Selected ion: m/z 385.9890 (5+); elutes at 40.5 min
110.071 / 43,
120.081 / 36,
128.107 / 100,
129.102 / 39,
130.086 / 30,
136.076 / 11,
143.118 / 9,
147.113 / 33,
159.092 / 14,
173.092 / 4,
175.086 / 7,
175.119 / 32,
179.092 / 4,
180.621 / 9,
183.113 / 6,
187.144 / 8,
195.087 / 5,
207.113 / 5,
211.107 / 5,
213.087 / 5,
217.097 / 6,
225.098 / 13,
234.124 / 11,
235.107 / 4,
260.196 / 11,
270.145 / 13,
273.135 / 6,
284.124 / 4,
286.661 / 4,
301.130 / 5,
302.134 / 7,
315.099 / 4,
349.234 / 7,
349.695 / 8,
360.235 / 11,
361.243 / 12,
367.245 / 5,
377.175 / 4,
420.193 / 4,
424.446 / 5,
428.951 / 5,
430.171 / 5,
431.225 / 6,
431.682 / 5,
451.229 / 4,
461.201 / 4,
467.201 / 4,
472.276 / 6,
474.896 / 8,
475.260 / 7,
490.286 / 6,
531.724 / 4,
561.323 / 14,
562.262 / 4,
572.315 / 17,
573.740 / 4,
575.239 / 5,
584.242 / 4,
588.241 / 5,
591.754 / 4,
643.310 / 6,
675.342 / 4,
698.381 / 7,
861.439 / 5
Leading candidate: (ac)-LNFSHGTHEYHAETIK
Probability correct: 99%
Chemical formula: C86H124N24O27
Calculated monoisotopic mass: 1924.9068 Da
Bonds covered: 10 of 15
Neutral mass: 1924.909 Da
Annotation:
- 110.071: Imm-H
- 120.081: Imm-F
- 128.107: a1
- 129.102: y1-H2O
- 130.086: y1-NH3
- 136.076: Imm-Y
- 147.113: y1
- 195.087: HG internal
- 207.113: FS-CO internal
- 217.097: FS-H2O internal
- 225.098: SH internal
- 235.107: FS internal
- 260.196: y2
- 270.145: b2
- 273.135: YH-CO internal
- 284.124: AET-H2O internal
- 301.130: YH internal
- 302.134: AET internal
- 349.695: y6^2
- 361.243: y3
- 430.171: HEY internal
- 431.225: y7^2
- 472.276: y4-H2O
- 474.896: y12^3
- 490.286: y4
- 561.323: y5
- 643.310: y11^2
- 698.381: y6
- 861.439: y7

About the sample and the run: The sample derives from Homo sapiens. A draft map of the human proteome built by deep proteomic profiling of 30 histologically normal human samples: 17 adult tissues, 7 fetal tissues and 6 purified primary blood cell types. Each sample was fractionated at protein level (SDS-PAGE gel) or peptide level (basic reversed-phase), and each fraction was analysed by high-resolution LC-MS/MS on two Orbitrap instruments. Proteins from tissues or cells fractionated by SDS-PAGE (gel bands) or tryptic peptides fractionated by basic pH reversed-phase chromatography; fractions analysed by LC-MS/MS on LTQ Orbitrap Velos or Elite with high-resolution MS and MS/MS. Recorded for this sample: clinical group: histologically normal; time: adult; material: spinal cord; extract: SDS-PAGE gel protein fractionation; method: gel fractionation, LTQ Orbitrap Elite; fraction: 12. The peptides come from proteins digested with trypsin. Dissociation method: HCD.